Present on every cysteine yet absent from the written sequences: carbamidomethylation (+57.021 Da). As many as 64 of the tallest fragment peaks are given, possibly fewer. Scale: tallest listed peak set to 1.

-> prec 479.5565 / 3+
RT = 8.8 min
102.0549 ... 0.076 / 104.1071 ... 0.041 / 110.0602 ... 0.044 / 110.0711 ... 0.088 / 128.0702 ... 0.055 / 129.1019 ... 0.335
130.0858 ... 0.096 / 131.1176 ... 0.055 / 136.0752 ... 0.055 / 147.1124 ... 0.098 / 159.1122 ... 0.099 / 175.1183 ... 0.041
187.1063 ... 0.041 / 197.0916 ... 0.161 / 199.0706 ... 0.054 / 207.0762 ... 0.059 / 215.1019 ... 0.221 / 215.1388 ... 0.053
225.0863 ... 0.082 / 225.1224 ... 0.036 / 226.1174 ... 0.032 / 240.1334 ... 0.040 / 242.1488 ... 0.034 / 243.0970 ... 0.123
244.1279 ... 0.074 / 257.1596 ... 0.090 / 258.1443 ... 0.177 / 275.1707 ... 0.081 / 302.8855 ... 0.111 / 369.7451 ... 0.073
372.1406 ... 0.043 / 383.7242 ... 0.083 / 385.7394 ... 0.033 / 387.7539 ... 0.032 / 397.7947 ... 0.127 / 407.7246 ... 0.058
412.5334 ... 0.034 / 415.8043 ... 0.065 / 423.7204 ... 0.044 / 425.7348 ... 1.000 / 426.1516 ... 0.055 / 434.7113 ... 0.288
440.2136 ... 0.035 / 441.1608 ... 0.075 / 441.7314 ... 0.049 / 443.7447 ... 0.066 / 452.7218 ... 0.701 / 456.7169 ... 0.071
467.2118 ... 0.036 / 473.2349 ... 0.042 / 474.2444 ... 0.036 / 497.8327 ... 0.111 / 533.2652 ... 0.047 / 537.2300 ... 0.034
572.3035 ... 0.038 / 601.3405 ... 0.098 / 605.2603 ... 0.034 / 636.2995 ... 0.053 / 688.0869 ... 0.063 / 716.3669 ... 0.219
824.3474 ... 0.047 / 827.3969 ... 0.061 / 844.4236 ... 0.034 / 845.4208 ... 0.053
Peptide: [Delta:H(2)C(2)]-ESESVDKVM[Oxidation]DQK
Match confidence: 85%
Mods: an acetaldehyde adduct on the N-terminus and oxidation on M9; Backbone bonds with an ion: 7 of 11; Protein match: Heterogeneous nuclear ribonucleoprotein D0 (Hnrnpd, Q60668); Residues: 147-158; Precursor neutral mass: 1435.648 Da
Assigned peaks: y1-18 = 129.1019; a2 = 215.1019; y2-17 = 258.1443; b2 = 243.0970; y1 = 147.1124; y1-17 = 130.0858; y2-18 = 257.1596; b2-18 = 225.0863; y2 = 275.1707; imm E = 102.0549; b4-18 = 441.1608; a1 = 128.0702; y5 = 636.2995; y9^2+ = 533.2652; b3 = 372.1406; y4-64 = 473.2349; y5-64 = 572.3035; y7^2+ = 440.2136; y4 = 537.2300

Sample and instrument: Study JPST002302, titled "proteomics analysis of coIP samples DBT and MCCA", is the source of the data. The sample was taken from Mus musculus. Recorded for this sample: genotype: wild type; treatment: IgG control pull-down. The peptides result from digestion with trypsin. Instrument: Q Exactive, HCD.